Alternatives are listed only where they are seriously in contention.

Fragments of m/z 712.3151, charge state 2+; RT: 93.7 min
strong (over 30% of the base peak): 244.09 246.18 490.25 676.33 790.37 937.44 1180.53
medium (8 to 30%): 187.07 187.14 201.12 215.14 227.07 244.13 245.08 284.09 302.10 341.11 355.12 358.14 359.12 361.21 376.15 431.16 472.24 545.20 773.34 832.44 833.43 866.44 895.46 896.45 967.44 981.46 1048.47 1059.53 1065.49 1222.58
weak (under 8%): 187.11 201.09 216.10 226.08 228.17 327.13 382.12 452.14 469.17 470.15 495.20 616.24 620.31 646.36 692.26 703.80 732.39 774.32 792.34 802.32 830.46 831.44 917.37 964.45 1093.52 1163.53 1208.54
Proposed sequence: GGQ(deam)DQFNWEDVK, probability 98%
Precursor mass error: +7.4 ppm; Intensity explained: 68%; Organism: Homo sapiens; Measured neutral mass: 1422.616 Da
Peak assignments: 246.18 y(2) | 361.21 y(3) | 490.25 y(4) | 676.33 y(5) | 790.37 y(6) | 937.44 y(7) | 1065.49 y(8) | 1180.53 y(9) | 244.09 b(3) | 359.12 b(4) | 228.17 y(2)-H2O | 472.24 y(4)-H2O | 773.34 y(6)-NH3 | 1048.47 y(8)-NH3 | 226.08 b(3)-H2O | 227.07 b(3)-NH3 | 341.11 b(4)-H2O | 469.17 b(5)-H2O | 470.15 b(5)-NH3 | 616.24 b(6)-H2O | 216.10 a(3) | 703.80 precursor-NH3(2+) | 187.07 GQ(deam) internal | 245.08 Q(deam)D internal | 302.10 GQ(deam)D internal | 431.16 WED internal | 545.20 NWED internal

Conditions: The sample analysed here came from Homo sapiens. The proteins were cleaved with trypsin. Fragmentation | HCD.